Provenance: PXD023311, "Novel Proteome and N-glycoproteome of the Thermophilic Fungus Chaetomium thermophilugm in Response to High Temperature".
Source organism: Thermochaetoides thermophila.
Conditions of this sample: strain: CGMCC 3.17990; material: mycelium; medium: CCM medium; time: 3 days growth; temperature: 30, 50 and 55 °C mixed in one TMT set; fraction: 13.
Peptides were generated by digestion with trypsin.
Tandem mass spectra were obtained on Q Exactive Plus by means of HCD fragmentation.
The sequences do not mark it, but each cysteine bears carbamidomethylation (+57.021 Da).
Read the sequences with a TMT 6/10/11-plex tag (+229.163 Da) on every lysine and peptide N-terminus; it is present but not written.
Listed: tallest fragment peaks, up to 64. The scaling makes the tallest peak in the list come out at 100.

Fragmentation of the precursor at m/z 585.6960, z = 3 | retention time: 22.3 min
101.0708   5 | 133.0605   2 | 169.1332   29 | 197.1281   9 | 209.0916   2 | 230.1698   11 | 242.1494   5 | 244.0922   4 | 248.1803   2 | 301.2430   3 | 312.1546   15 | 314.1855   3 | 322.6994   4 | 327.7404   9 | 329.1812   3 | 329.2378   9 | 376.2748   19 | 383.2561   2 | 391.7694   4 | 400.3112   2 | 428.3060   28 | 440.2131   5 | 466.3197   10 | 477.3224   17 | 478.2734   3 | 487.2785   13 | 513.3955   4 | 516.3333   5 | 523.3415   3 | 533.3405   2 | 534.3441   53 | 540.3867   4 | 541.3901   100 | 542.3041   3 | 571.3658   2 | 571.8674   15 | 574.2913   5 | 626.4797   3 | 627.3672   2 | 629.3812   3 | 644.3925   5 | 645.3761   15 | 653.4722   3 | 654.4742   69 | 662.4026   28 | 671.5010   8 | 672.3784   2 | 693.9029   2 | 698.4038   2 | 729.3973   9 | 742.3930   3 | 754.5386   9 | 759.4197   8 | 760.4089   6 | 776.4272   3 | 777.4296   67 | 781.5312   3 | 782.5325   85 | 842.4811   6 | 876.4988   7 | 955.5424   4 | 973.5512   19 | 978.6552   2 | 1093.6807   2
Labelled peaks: {"541.39": "b(3)", "782.53": "b(5)", "654.47": "b(4)", "777.43": "y(5)", "534.34": "y(3)", "169.13": "internal-PV-CO", "662.40": "y(4)", "428.31": "b(2)", "973.55": "y(7)", "376.27": "y(1)", "477.32": "y(2)", "312.15": "internal-PVD", "645.38": "y(4)-NH3", "487.28": "y(7)++", "230.17": "cleaved tag", "329.24": "b(1)", "197.13": "internal-PV", "754.54": "a(5)", "759.42": "y(5)-H2O", "876.50": "y(6)", "760.41": "y(5)-NH3", "242.15": "internal-IQ", "516.33": "y(3)-H2O", "101.07": "imm Q", "440.21": "internal-QPVD", "644.39": "y(4)-H2O", "955.54": "y(7)-H2O", "513.40": "a(3)", "322.70": "y(4)-H2O++", "244.09": "internal-DQ", "626.48": "a(4)", "478.27": "y(7)-H2O++", "542.30": "y(8)-H2O++", "301.24": "a(1)", "978.66": "b(7)", "1093.68": "b(8)", "400.31": "a(2)"}
Best hit: VVIIQPVDQGTK
Estimated confidence: 99%
PTMs: only the fixed ones
Theoretical neutral mass: 1754.0708 Da
Intensity explained: 85%
Protein: 60S ribosomal protein L27 (CTHT_0002720, G0RZE9)
Location: 22-33
Organism: Chaetomium thermophilum
Measured neutral mass: 1754.066 Da